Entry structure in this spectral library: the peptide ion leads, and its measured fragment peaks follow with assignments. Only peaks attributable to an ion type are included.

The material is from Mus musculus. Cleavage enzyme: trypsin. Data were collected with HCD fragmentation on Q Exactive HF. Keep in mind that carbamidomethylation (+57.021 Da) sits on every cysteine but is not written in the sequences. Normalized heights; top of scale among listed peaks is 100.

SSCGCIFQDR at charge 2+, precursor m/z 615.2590
120.081, 71% <Imm-F>
133.043, 91% <Imm-C(cam)>
147.076, 28% <a2>
175.071, 18% <b2>
175.119, 58% <y1>
218.059, 25% <internal-CG>
290.145, 22% <y2>
317.091, 28% <b3-H2O>
378.090, 33% <internal-CGC>
418.203, 33% <y3>
565.272, 100% <y4>
678.356, 51% <y5>
838.384, 36% <y6>
895.409, 99% <y7>
1055.443, 30% <y8>
Reliability: very strong

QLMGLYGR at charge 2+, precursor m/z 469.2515
136.075, 100% <Imm-Y>
175.118, 52% <y1>
214.155, 42% <a2>
224.138, 30% <b2-H2O>
356.161, 20% <b3-NH3>
395.204, 35% <y3>
460.244, 36% <prec-H2O++>
565.310, 80% <y5>
696.347, 80% <y6>
Reliability: very strong